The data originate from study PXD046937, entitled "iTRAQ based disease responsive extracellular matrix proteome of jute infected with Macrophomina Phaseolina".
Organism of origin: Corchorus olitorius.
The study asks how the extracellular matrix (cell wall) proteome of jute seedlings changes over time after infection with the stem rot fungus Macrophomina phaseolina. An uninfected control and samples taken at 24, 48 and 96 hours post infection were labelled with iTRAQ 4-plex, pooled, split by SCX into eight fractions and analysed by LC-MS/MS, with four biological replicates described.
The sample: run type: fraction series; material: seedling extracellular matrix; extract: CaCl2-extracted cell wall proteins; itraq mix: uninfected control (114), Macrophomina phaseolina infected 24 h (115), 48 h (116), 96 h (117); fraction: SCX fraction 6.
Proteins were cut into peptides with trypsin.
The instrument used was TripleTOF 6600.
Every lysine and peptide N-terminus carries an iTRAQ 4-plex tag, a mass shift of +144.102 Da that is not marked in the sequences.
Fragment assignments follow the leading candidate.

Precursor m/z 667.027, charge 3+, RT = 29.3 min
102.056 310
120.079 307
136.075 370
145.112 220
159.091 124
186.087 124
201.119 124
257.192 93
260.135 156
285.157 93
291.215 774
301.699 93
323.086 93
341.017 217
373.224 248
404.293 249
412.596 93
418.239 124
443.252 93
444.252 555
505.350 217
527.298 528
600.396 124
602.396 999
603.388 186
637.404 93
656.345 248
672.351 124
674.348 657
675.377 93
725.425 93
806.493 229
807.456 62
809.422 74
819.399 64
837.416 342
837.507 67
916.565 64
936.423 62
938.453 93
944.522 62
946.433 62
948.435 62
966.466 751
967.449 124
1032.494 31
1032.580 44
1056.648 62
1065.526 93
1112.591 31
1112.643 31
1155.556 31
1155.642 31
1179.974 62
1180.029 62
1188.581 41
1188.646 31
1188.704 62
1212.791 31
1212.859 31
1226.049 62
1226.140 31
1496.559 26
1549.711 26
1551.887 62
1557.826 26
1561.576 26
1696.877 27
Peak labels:
- 291.215: y1
- 404.293: y2
- 505.350: y3
- 602.396: y4
- 301.699: y4^2+
- 806.493: y6
- 260.135: b1
- 373.224: b2
- 444.252: b3
- 674.348: b5
- 837.416: b6
- 966.466: b7
- 1065.526: b8
- 916.565: y7-H2O
- 527.298: b4-H2O
- 656.345: b5-H2O
- 819.399: b6-H2O
- 948.435: b7-H2O
- 809.422: a6
- 938.453: a7
- 186.087: int. QG
- 285.157: int. VQG
- 102.056: imm E
- 120.079: imm F
- 136.075: imm Y
- 145.112: intact tag
Best match: DLATEYEVQGFPTLK
Estimated confidence: secure
Alternative assignments: none found
Elemental formula: C86[13C]6H143N19[15N]2O28 | Share of listed intensity explained: 73% | Source protein: Protein disulfide-isomerase (COLO4_24706, A0A1R3I7N6) | Organism: Corchorus olitorius | Observed mass: 1998.059 Da | Residues whose order the peaks leave open: T4-E5, G10-F11